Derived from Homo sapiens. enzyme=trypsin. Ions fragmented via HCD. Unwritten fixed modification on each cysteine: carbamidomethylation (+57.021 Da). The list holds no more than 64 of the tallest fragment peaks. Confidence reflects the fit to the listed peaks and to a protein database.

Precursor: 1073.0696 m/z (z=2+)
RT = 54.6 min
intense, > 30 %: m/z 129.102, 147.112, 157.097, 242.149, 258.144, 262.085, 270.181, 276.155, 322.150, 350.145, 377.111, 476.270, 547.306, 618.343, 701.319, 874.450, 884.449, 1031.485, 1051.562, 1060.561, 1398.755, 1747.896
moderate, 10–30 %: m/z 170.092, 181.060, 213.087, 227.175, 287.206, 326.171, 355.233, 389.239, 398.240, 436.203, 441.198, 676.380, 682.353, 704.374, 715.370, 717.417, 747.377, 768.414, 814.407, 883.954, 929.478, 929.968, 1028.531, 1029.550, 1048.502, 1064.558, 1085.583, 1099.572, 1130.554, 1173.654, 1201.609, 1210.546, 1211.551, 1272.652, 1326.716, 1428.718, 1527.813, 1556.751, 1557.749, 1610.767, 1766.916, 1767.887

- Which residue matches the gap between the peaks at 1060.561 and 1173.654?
  The residue mass of leucine or isoleucine (L/I) is 113.084, which matches the gap of 113.093.

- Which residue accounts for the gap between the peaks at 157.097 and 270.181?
  Measured gap 113.084 versus residue mass 113.084: a match to leucine or isoleucine (L/I).

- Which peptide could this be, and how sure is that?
  [Carbamyl]-LIQPDHPQISQQVAASLEK
Confidence: almost certain, 99%

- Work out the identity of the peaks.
  a1 129.102; y1 147.112; b1 157.097; int. PD 213.087; int. IQ 242.149; y2-H2O 258.144; b2 270.181; y2 276.155; int. PDH 350.145; y3 389.239; b3 398.240; y4 476.270; y5 547.306; y6 618.343; int. PQISQQ 682.353; y7 717.417; b6 747.377; y14²⁺ 768.414; y16²⁺ 874.450; y17-H2O²⁺ 929.478; y17-NH3²⁺ 929.968; y10 1060.561; prec-NH3²⁺ 1064.558; y11 1173.654; y13 1398.755; b12 1428.718; y16 1747.896